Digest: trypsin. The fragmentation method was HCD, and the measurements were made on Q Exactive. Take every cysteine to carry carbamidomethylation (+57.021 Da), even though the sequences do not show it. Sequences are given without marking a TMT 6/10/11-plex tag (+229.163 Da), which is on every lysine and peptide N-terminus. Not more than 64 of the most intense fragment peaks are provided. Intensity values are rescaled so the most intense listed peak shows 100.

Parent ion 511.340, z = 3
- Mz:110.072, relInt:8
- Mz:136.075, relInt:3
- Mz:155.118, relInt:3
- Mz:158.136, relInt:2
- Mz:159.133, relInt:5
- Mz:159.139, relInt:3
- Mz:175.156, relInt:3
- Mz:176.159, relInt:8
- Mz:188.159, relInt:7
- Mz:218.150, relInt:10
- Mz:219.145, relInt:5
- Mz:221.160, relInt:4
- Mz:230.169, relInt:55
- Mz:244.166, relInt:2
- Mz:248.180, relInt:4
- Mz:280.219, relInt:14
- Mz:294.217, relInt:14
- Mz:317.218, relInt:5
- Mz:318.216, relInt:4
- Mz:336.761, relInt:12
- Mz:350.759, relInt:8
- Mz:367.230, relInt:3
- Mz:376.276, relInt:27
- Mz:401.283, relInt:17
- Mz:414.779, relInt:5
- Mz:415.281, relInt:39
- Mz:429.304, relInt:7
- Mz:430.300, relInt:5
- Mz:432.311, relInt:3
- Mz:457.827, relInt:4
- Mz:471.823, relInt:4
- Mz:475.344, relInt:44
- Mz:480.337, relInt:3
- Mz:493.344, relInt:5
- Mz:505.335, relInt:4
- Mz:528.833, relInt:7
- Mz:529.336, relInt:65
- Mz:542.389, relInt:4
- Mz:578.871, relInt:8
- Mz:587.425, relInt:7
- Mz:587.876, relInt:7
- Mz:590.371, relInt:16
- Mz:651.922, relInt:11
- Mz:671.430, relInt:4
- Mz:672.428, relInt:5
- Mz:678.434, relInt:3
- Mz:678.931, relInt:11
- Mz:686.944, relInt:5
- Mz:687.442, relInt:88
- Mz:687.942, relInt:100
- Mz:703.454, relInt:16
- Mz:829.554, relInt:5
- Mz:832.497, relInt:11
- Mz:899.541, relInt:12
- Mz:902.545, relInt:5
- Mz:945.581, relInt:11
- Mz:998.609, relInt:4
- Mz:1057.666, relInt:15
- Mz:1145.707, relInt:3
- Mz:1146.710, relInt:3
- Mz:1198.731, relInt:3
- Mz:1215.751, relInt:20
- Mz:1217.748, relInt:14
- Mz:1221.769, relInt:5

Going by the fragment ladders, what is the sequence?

The uncharged mass of the precursor at m/z 511.340 (3+) is 1530.998 Da.

Start at 19.018 (water plus a proton) and follow the y series from the C-terminus:
y1 376.276: +357.258 = K(+229.16)
y2 475.344: +99.068 = V
y3 590.371: +115.027 = D
y4 703.454: +113.083 = L/I
y5 832.497: +129.043 = E
y6 945.581: +113.084 = L/I
From the final y ion to the full peptide (MH+): 586.42 = K(+229.16) with the terminal +229.16

b ladder, read from the N-terminal end, beginning with a proton (1.007):
b1 587.425: +586.418 = K(+229.16) with the terminal +229.16
b3 829.554: +242.129 = a gap that may be E + L/I (this step gives no order)
b5 1057.666: +228.112 = a gap that may be D + L/I, or E + V, or M + P (this step gives no order)
Remainder from the last b ion to MH+ minus water: 456.33 = a gap that may be K(+229.16) + V (this step gives no order)

Peptide: KIELDVK | calculated mass: 1530.995 Da. The ladders do not distinguish L from I.

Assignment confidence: 0.99
Peak annotations:
y1	376.276
y2	475.344
y3	590.371
y4	703.454
y5	832.497
y6	945.581
b1	587.425
b1^2	294.217
b2^2	350.759
b3	829.554
b3^2	415.281
b4^2	471.823
b5	1057.666
b5^2	529.336
b6^2	578.871
prec-H2O^3	505.335
intact tag	230.169